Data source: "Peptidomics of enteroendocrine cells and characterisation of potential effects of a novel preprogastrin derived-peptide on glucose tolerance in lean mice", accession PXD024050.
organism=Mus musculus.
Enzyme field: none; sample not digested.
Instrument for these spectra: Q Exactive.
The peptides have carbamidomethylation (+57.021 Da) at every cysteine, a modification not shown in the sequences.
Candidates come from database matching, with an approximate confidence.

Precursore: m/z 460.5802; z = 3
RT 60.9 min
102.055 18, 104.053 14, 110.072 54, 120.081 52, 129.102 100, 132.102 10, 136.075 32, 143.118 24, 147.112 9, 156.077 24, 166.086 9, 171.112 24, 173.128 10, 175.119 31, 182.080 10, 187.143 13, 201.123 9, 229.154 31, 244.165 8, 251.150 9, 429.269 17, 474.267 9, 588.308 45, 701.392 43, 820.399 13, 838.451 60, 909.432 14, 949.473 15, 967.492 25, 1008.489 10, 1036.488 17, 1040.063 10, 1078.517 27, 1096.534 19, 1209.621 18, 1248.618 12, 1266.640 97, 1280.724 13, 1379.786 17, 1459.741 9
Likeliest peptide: IGLEEHLNALDR
Confidence in the match: confident
Other possibilities: none in contention
Modified residues: none; Precursor error: -1.2 ppm; Intensity explained: 53%; Backbone bonds with an ion: 9 of 11; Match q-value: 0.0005; Source protein: Triokinase/FMN cyclase (Tkfc, Q8VC30); Protein positions: 386-397; Protein's organism: Mus musculus; Observed mass: 1378.719 Da
Annotated peaks:
102.055 18 imm. E, 104.053 14 ?, 110.072 54 imm. H, 120.081 52 ?, 129.102 100 ?, 132.102 10 ?, 136.075 32 ?, 143.118 24 a2, 147.112 9 ?, 156.077 24 ?, 166.086 9 ?, 171.112 24 b2, 173.128 10 ?, 175.119 31 y1, 182.080 10 ?, 187.143 13 ?, 201.123 9 ?, 229.154 31 ?, 244.165 8 ?, 251.150 9 int. HL, 429.269 17 ?, 474.267 9 y4, 588.308 45 y5, 701.392 43 y6, 820.399 13 ?, 838.451 60 y7, 909.432 14 ?, 949.473 15 y8-H2O, 967.492 25 y8, 1008.489 10 ?, 1036.488 17 ?, 1040.063 10 ?, 1078.517 27 y9-H2O, 1096.534 19 y9, 1209.621 18 y10, 1248.618 12 ?, 1266.640 97 y11, 1280.724 13 ?, 1379.786 17 ?, 1459.741 9 ?